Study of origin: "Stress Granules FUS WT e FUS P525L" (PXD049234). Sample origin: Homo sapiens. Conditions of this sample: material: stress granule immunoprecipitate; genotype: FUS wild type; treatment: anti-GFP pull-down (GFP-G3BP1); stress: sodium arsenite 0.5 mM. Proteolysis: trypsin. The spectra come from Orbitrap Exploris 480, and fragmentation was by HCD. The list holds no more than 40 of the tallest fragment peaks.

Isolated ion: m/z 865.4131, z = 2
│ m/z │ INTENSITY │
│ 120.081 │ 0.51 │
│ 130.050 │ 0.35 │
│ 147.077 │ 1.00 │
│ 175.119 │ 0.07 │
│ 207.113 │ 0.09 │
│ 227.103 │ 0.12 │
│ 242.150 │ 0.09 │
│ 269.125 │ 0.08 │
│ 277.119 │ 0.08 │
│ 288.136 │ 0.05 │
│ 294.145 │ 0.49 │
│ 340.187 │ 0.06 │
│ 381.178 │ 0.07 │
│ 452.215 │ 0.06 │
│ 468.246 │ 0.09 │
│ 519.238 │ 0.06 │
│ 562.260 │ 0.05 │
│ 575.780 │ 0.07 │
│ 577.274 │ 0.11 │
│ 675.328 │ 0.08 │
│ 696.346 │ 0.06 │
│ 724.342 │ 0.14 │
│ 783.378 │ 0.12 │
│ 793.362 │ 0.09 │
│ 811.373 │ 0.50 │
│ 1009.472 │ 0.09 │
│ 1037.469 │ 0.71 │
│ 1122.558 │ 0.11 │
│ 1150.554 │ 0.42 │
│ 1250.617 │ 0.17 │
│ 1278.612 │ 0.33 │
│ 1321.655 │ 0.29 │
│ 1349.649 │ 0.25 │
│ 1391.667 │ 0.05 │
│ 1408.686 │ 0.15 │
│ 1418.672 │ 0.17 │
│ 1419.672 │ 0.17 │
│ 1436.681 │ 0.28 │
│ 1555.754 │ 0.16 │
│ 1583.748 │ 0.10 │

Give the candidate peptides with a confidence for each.
RFGSEFSPELQASFQ, probability 0.99

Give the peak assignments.
y1 = 147.077, y2 = 294.145, y3 = 381.178, y4 = 452.215, b5 = 577.274, b6 = 724.342, b7 = 811.373, b9 = 1037.469, b9++ = 519.238, b10 = 1150.554, b10++ = 575.780, b11 = 1278.612, b12 = 1349.649, b12++ = 675.328, b13 = 1436.681, b14 = 1583.748, y1-NH3 = 130.050, y2-NH3 = 277.119, y5-H2O = 562.260, b7-H2O = 793.362, b13-H2O = 1418.672, b14-H2O++ = 783.378, a6 = 696.346, a9 = 1009.472, a10 = 1122.558, a11 = 1250.617, a12 = 1321.655, a13 = 1408.686, a14 = 1555.754, internal PE = 227.103, internal LQ = 242.150, internal PEL = 340.187, internal PELQ = 468.246, imm F = 120.081, b13-H2O isotope = 1419.672

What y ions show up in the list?
y1, y2, y3 and y4.